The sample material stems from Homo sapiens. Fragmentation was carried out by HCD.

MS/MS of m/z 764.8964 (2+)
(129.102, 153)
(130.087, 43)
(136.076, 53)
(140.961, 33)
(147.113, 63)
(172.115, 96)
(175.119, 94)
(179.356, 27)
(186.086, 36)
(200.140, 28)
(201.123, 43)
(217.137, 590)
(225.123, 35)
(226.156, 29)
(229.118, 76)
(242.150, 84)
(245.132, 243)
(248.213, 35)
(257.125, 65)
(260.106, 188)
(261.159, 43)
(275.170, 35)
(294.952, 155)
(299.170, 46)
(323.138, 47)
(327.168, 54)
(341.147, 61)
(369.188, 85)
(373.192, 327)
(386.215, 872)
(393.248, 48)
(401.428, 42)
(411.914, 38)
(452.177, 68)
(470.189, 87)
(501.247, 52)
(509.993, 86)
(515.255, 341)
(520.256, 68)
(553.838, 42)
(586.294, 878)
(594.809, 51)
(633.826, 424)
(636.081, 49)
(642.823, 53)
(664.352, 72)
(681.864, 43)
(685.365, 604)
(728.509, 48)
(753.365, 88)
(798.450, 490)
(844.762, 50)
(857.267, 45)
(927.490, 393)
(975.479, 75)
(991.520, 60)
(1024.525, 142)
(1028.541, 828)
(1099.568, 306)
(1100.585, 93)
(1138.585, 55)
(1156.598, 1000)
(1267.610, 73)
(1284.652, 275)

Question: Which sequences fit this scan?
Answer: MLQGATELVAEPNR
Estimated confidence: 99%
Competing matches: n/a

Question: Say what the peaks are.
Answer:
y1 175.119
int(QG) 186.086
a2 217.137
int(LQ) 242.150
b2 245.132
int(QGA) 257.125
int(LQG) 299.170
int(EPN-H2O) 323.138
int(EPN) 341.147
y3-NH3 369.188
b3 373.192
y3 386.215
b5 501.247
y4 515.255
y5 586.294
y12-H2O^2 633.826
y12^2 642.823
y6 685.365
y7 798.450
y8 927.490
y9 1028.541
y10 1099.568
y11-H2O 1138.585
y11 1156.598
y12-NH3 1267.610
y12 1284.652

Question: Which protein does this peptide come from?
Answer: Leucine-rich repeat-containing protein 41 (LRRC41, Q15345), residues 172 to 185.

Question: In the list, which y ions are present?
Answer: y1, y3, y4, y5, y6, y7, y8, y9, y10, y11 and y12.

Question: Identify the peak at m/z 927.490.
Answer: m/z 927.490 is y8: the last 8 residues (ELVAEPNR), charge 1+.

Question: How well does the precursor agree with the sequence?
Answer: That is an error of +4.4 ppm, since the calculated m/z is 764.8930.